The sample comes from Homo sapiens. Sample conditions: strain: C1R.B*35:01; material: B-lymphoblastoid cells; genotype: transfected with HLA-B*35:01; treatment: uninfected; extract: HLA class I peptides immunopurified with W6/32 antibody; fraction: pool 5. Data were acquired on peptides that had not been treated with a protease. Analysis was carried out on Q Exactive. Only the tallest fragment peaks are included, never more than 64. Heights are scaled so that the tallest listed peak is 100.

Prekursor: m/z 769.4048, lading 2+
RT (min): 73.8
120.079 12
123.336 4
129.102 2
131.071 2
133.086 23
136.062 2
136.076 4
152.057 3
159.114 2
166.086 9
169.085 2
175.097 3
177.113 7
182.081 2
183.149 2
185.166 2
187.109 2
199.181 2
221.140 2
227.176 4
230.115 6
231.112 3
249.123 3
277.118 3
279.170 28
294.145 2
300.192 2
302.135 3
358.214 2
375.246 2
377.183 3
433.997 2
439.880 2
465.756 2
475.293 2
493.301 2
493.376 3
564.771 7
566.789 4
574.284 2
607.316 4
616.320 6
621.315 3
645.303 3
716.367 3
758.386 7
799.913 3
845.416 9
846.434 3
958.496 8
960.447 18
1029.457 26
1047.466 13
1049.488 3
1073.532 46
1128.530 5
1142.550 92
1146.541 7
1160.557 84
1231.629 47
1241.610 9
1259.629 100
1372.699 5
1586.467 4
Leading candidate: LPFREDSLDSVLF
Conf.: high, 99%
Modified residues: none
Formula: C71H108N16O22
Calculated mass: 1536.7824 Da
Explained intensity: 69%
Bonds covered: 8 of 12
Source protein: Cullin-4A (CUL4A, Q13619)
Location: 119-131
Protein's organism: Homo sapiens
Measured neutral mass: 1536.795 Da
Order taken from the database: L1-F3, R4-D6
Peak labels:
| m/z | ion |
|---|---|
| 166.09 | y1 +F |
| 279.17 | y2 +L |
| 358.21 | b3 +LPF |
| 758.39 | b6 +RED |
| 845.42 | b7 +S |
| 958.50 | b8 +L |
| 1073.53 | b9 +D |
| 1160.56 | b10 +S |
| 1259.63 | b11 +V |
| 1372.70 | b12 +L |
| 1142.55 | b10-H2O |
| 1241.61 | b11-H2O |
| 621.32 | b11-H2O^2 |
| 183.15 | a2 |
| 1231.63 | a11 |
| 159.11 | internal SV-CO |
| 187.11 | internal SV |
| 300.19 | internal SVL |
| 302.14 | internal DSV |
| 645.30 | internal PFRED |
| 120.08 | Imm-F |